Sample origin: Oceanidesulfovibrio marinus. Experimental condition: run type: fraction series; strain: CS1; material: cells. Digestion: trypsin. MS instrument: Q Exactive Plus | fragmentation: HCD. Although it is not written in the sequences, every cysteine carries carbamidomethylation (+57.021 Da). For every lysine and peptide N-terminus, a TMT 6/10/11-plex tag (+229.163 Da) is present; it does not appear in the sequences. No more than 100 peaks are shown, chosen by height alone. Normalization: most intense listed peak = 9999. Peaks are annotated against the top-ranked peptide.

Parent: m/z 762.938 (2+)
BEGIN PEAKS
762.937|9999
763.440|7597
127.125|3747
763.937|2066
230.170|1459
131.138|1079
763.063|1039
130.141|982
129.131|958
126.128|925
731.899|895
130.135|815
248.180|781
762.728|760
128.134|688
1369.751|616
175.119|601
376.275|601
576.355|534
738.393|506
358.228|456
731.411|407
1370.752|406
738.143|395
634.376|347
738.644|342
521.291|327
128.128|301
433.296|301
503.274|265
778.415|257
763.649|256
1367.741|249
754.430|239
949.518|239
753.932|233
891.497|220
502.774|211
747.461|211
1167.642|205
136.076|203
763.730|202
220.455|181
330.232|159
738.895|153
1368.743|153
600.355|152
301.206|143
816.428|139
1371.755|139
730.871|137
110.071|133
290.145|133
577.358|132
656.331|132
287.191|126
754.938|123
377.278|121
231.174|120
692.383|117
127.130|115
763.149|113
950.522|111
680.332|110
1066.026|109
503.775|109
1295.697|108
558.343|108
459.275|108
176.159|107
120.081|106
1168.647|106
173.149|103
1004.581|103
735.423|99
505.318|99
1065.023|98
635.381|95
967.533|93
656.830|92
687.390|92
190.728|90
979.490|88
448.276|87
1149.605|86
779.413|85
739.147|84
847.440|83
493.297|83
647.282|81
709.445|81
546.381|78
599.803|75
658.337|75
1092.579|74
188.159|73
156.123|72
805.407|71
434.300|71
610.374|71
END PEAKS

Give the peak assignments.
376.275 y1, 433.296 y2, 546.381 y3, 709.445 y4, 967.533 y6, 1167.642 y8, 358.228 b1, 459.275 b2, 558.343 b3, 687.390 b4, 816.428 b5, 979.490 b6, 1092.579 b7, 1149.605 b8, 949.518 y6-H2O, 330.232 a1, 753.932 prec-H2O++, 754.430 prec-NH3++, 762.937 prec++, 136.076 imm. Y, 230.170 intact tag, 126.128 reporter ion, 127.125 reporter ion, 127.130 reporter ion, 128.128 reporter ion, 128.134 reporter ion, 129.131 reporter ion, 130.135 reporter ion, 130.141 reporter ion, 131.138 reporter ion, 231.174 intact tag iso1, 377.278 y1 iso1, 434.300 y2 iso1, 754.938 prec-NH3++ iso1, 763.440 prec++ iso1, 763.937 prec++ iso2, 950.522 y6-H2O iso1, 1168.647 y8 iso1

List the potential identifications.
1. QTVEEYIGK: 0.99

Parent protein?
Uncharacterized protein (DQK91_02315, A0A6P1ZLU3), residues 161 to 169.

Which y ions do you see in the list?
y1, y2, y3, y4, y6 and y8.